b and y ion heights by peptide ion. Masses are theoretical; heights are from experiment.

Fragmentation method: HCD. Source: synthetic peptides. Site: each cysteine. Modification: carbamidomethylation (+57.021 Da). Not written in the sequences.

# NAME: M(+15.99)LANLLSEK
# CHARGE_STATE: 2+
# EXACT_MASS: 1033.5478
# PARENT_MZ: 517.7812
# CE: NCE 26
Ion m/z | height | label
147.113 | 0.080 | y1
261.127 | 0.400 | b2
276.155 | 0.040 | y2
332.164 | 0.190 | b3
363.187 | 0.300 | y3
446.207 | 0.040 | b4
476.271 | 0.240 | y4
559.291 | 0.070 | b5
589.356 | 0.090 | y5
672.375 | 0.030 | b6
703.398 | 0.350 | y6
774.436 | 1.000 | y7
887.520 | 0.140 | y8

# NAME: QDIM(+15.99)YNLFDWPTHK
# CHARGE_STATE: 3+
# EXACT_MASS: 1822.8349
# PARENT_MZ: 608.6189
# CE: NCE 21
Ion m/z | height | label
147.113 | 0.091 | y1
241.640 | 0.091 | y4^2
244.093 | 0.182 | b2
334.679 | 0.273 | y5^2
357.177 | 0.045 | b3
392.193 | 0.182 | y6^2
465.727 | 0.455 | y7^2
482.272 | 0.591 | y4
504.212 | 0.091 | b4
522.269 | 0.182 | y8^2
579.291 | 0.364 | y9^2
660.822 | 1.000 | y10^2
667.276 | 0.045 | b5
668.352 | 0.364 | y5
734.340 | 0.864 | y11^2
781.319 | 0.273 | b6
783.378 | 0.818 | y6
790.882 | 0.364 | y12^2
848.395 | 0.182 | y13^2
894.403 | 0.227 | b7
930.447 | 0.500 | y7
1043.531 | 0.091 | y8
1156.498 | 0.136 | b9

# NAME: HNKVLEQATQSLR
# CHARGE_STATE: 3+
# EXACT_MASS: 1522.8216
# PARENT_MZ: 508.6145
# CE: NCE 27
Ion m/z | height | label
175.119 | 0.120 | y1
288.203 | 0.050 | y2
296.682 | 0.040 | b5^2
302.674 | 0.150 | y5^2
338.193 | 0.030 | y6^2
361.203 | 0.190 | b6^2
375.235 | 0.310 | y3
380.204 | 0.090 | b3
402.222 | 0.050 | y7^2
425.233 | 0.290 | b7^2
460.751 | 0.160 | b8^2
479.272 | 0.100 | b4
503.294 | 0.640 | y4
511.275 | 0.070 | b9^2
592.357 | 0.220 | b5
604.341 | 1.000 | y5
675.378 | 0.740 | y6
721.399 | 0.270 | b6
803.437 | 0.240 | y7
849.458 | 0.120 | b7
920.495 | 0.090 | b8
932.480 | 0.030 | y8

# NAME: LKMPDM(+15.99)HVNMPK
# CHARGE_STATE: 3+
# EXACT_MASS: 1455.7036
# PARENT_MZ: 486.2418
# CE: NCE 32
Ion m/z | height | label
147.113 | 0.450 | y1
242.186 | 0.420 | b2
244.166 | 1.000 | y2
363.192 | 0.140 | y6^2
373.227 | 0.250 | b3
375.206 | 0.150 | y3
436.710 | 0.230 | y7^2
484.738 | 0.150 | b8^2
489.249 | 0.260 | y4
494.223 | 0.060 | y8^2
541.760 | 0.120 | b9^2
542.749 | 0.920 | y9^2
585.307 | 0.040 | b5
588.317 | 0.360 | y5
607.280 | 0.040 | b10^2
608.270 | 0.460 | y10^2
672.317 | 0.170 | y11^2
725.376 | 0.240 | y6
872.412 | 0.040 | y7
987.439 | 0.110 | y8
1084.491 | 0.150 | y9

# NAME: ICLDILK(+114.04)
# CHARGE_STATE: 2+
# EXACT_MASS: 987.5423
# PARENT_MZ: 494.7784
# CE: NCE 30
Ion m/z | height | label
261.156 | 1.000 | y1
274.122 | 0.470 | b2
374.240 | 0.520 | y2
387.206 | 0.080 | b3
487.324 | 0.100 | y3
502.233 | 0.490 | b4
602.351 | 0.060 | y4
615.317 | 0.260 | b5
715.435 | 0.170 | y5
728.401 | 0.050 | b6
875.466 | 0.150 | y6

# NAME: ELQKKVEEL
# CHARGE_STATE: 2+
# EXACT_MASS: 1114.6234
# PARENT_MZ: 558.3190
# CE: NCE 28
Ion m/z | height | label
132.102 | 0.280 | y1
243.134 | 1.000 | b2
261.145 | 0.170 | y2
371.193 | 0.070 | b3
390.187 | 0.060 | y3
428.250 | 0.350 | b7^2
437.256 | 0.290 | y7^2
492.772 | 0.630 | b8^2
493.798 | 0.480 | y8^2
617.350 | 0.390 | y5
627.382 | 0.100 | b5
726.451 | 0.180 | b6
745.445 | 0.660 | y6
855.493 | 0.590 | b7
873.504 | 0.490 | y7
984.536 | 0.090 | b8

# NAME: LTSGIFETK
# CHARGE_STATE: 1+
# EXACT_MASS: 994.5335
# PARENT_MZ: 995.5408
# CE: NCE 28
Ion m/z | height | label
215.139 | 0.040 | b2
248.160 | 0.250 | y2
359.193 | 0.510 | b4
377.203 | 0.250 | y3
472.277 | 0.200 | b5
524.271 | 1.000 | y4
619.345 | 0.160 | b6
637.356 | 0.100 | y5
694.377 | 0.200 | y6
748.388 | 0.210 | b7
781.409 | 0.450 | y7
849.435 | 0.110 | b8
882.457 | 0.160 | y8

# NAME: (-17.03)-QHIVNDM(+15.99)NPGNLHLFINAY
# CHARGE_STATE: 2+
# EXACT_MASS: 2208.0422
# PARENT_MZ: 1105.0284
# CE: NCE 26
Ion m/z | height | label
249.098 | 0.260 | b2
362.182 | 0.360 | b3
367.161 | 0.060 | y3
461.251 | 0.260 | b4
575.294 | 0.100 | b5
690.321 | 0.150 | b6
735.333 | 0.090 | b13^2
791.875 | 0.140 | b14^2
837.356 | 0.090 | b7
865.409 | 0.210 | b15^2
877.457 | 0.100 | y7
921.951 | 0.220 | b16^2
951.399 | 0.240 | b8
978.973 | 0.260 | b17^2
1014.491 | 0.340 | b18^2
1048.452 | 0.040 | b9
1104.584 | 1.000 | y9
1219.516 | 0.060 | b11
1258.658 | 0.280 | y11
1372.701 | 0.080 | y12
1469.659 | 0.050 | b13
1582.743 | 0.070 | b14
1748.806 | 0.110 | y15
1847.875 | 0.060 | y16

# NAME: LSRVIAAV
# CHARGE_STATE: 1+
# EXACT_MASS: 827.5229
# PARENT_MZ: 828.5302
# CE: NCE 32
Ion m/z | height | label
189.123 | 0.053 | y2
201.123 | 0.132 | b2
357.224 | 1.000 | b3
373.245 | 0.053 | y4
456.293 | 0.303 | b4
472.313 | 0.039 | y5
569.377 | 0.329 | b5
628.414 | 0.197 | y6
640.414 | 0.434 | b6
711.451 | 0.697 | b7
715.446 | 0.066 | y7

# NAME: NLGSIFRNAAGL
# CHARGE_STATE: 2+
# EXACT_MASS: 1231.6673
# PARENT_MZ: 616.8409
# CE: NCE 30
Ion m/z | height | label
132.102 | 0.080 | y1
189.123 | 0.200 | y2
228.134 | 0.450 | b2
260.160 | 0.040 | y3
285.156 | 0.080 | b3
372.188 | 0.080 | b4
451.746 | 0.030 | b8^2
485.272 | 0.020 | b5
487.264 | 0.050 | b9^2
503.277 | 0.030 | y10^2
522.783 | 0.020 | b10^2
601.342 | 0.090 | y6
748.410 | 0.310 | y7
861.494 | 0.170 | y8
902.484 | 0.030 | b8
948.526 | 0.190 | y9
973.521 | 0.070 | b9
1005.548 | 1.000 | y10
1044.558 | 0.110 | b10
1101.580 | 0.060 | b11

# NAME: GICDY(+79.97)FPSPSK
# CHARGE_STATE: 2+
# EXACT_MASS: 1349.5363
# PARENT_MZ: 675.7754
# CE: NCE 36
Ion m/z | height | label
147.113 | 0.140 | y1
171.113 | 0.130 | b2
234.145 | 0.170 | y2
331.143 | 0.050 | b3
331.198 | 1.000 | y3
418.230 | 0.210 | y4
515.282 | 0.820 | y5
590.723 | 0.060 | y9^2
662.351 | 0.290 | y6
905.380 | 0.240 | y7
1020.407 | 0.290 | y8
1180.438 | 0.140 | y9

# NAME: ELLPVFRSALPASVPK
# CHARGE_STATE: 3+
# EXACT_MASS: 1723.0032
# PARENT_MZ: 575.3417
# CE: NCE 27
Ion m/z | height | label
243.134 | 0.180 | b2
244.166 | 0.150 | y2
299.682 | 0.100 | y6^2
356.218 | 0.030 | b3
501.303 | 0.010 | y5
513.309 | 0.010 | y10^2
586.843 | 0.070 | y11^2
598.356 | 0.160 | y6
636.377 | 0.060 | y12^2
684.904 | 1.000 | y13^2
711.440 | 0.010 | y7
741.446 | 0.190 | y14^2
1126.662 | 0.040 | b10